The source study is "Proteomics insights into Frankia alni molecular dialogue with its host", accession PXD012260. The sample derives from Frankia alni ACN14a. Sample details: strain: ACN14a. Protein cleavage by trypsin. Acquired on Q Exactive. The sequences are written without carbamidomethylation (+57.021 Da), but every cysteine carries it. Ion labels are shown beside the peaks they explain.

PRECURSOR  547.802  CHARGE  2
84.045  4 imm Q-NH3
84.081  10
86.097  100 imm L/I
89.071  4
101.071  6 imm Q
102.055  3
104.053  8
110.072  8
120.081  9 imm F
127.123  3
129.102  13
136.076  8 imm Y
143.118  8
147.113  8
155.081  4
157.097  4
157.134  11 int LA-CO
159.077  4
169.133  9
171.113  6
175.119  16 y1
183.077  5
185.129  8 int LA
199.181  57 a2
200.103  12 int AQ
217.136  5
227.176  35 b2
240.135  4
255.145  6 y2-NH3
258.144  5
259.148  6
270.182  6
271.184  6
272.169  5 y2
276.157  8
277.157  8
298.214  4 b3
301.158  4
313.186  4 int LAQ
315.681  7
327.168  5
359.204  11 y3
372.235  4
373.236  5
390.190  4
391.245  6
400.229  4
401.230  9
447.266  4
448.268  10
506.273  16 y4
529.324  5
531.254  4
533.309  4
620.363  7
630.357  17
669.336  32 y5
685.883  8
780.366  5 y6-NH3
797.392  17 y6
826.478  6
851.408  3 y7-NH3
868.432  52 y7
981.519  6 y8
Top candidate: LLAQYFSPR (99%)
Mods: none
Molecular formula: C52H79N13O13
Explained intensity: 63%
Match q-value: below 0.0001
Source protein: Cytochrome P450 (FRAAL2894, Q0RLR6)
Residues: 96-104
Neutral mass: 1093.589 Da
Residues whose order the peaks leave open: none